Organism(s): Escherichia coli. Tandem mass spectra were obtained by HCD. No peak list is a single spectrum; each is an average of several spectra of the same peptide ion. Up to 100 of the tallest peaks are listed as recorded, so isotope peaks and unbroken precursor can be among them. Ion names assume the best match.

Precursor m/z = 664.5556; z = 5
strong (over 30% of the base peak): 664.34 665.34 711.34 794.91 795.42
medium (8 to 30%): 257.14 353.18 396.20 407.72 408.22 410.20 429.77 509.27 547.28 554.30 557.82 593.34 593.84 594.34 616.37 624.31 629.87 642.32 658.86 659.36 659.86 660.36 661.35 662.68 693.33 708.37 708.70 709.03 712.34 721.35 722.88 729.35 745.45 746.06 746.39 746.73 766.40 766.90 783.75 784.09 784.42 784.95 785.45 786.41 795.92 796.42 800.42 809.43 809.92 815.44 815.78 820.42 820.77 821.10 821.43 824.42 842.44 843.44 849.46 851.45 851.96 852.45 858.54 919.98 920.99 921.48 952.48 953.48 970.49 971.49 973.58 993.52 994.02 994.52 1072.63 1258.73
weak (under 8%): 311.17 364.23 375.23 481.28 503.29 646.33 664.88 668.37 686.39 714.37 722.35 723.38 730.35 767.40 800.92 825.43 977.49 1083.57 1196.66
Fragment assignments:
m/z 503.29: y5
m/z 616.37: y6 +I
m/z 557.82: y10++
m/z 593.34: y11++ +A
m/z 658.86: y12++ +M
m/z 722.88: y13++ +Q
m/z 766.40: y14++ +S
m/z 794.91: y15++ +G
m/z 851.45: y16++ +L
m/z 919.98: y17++ +H
m/z 993.52: y18++ +F
m/z 662.68: y18+++
m/z 708.37: y19+++ +H
m/z 746.06: y20+++ +L
m/z 783.75: y21+++ +L
m/z 642.32: b6
m/z 729.35: b7 +S
m/z 842.44: b8 +L
m/z 970.49: b9 +Q
m/z 1083.57: b10 +L
m/z 1196.66: b11 +L
m/z 809.43: b14++ +HFH
m/z 714.37: y7-NH3
m/z 396.20: b4-H2O
m/z 624.31: b6-H2O
m/z 711.34: b7-H2O
m/z 824.42: b8-H2O
m/z 952.48: b9-H2O
m/z 800.42: b14-H2O++
m/z 364.23: int(LLH)
m/z 593.84: y11++ isotope
m/z 594.34: y11++ 2nd isotope
m/z 659.36: y12++ isotope
m/z 659.86: y12++ 2nd isotope
m/z 660.36: y12++ 3rd isotope
m/z 708.70: y19+++ isotope
m/z 709.03: y19+++ 2nd isotope
m/z 712.34: b7-H2O isotope
m/z 723.38: y13++ isotope
m/z 730.35: b7 isotope
m/z 746.39: y20+++ isotope
m/z 746.73: y20+++ 2nd isotope
m/z 766.90: y14++ isotope
m/z 767.40: y14++ 2nd isotope
m/z 784.09: y21+++ isotope
m/z 784.42: y21+++ 2nd isotope
m/z 795.42: y15++ isotope
m/z 795.92: y15++ 2nd isotope
m/z 796.42: y15++ 3rd isotope
m/z 800.92: b14-H2O++ isotope
m/z 809.92: b14++ isotope
m/z 825.43: b8-H2O isotope
m/z 843.44: b8 isotope
m/z 851.96: y16++ isotope
m/z 852.45: y16++ 2nd isotope
m/z 953.48: b9-H2O isotope
m/z 971.49: b9 isotope
m/z 994.02: y18++ isotope
m/z 994.52: y18++ 2nd isotope
Putative peptide: EAGRLDSLQLLHFHLGSQMANIRDIATGVR
Estimated confidence: 99%
Explained intensity: 57%; Organism: Escherichia coli; Order taken from the database: E1-D6, N21-D24, A26-R30